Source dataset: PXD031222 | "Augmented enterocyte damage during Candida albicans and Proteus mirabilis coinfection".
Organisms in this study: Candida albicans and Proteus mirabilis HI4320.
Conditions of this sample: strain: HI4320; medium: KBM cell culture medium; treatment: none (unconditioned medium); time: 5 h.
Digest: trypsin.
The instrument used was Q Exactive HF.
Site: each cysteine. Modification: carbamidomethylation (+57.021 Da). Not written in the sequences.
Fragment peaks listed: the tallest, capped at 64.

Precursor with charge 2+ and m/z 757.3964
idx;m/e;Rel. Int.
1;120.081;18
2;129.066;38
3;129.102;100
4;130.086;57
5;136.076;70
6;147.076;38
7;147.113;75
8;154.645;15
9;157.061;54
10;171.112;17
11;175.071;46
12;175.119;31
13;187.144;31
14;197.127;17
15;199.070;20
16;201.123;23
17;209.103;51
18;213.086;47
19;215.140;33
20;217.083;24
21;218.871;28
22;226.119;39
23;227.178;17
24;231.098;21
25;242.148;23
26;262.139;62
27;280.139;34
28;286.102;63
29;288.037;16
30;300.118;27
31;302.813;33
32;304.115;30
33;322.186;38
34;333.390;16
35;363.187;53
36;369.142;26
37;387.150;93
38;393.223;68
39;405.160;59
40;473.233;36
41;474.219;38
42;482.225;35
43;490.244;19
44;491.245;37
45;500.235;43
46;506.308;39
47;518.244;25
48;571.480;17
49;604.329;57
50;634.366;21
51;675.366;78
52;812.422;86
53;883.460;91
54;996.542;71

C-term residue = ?
It is lysine (K).

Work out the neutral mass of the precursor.
Neutral mass = 2 × (m/z − 1.00728) = 1512.778 Da.

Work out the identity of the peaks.
147.113 (y1) | 262.139 (y2) | 363.187 (y3) | 491.245 (y4) | 604.329 (y5) | 675.366 (y6) | 812.422 (y7) | 883.460 (y8) | 996.542 (y9) | 175.071 (b2) | 304.115 (b3) | 405.160 (b4) | 518.244 (b5) | 129.102 (y1-H2O) | 130.086 (y1-NH3) | 473.233 (y4-H2O) | 474.219 (y4-NH3) | 157.061 (b2-H2O) | 286.102 (b3-H2O) | 387.150 (b4-H2O) | 500.235 (b5-H2O) | 147.076 (a2) | 187.144 (int(TL-CO)) | 197.127 (int(TL-H2O)) | 199.070 (int(SE-H2O)) | 209.103 (int(AH)) | 213.086 (int(ET-H2O)) | 215.140 (int(TL)) | 217.083 (int(SE)) | 231.098 (int(ET)) | 242.148 (int(LQ)) | 280.139 (int(AHA)) | 322.186 (int(LAH)) | 393.223 (int(LAHA))

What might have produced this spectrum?
  SSETLLAHALQTDK (99%)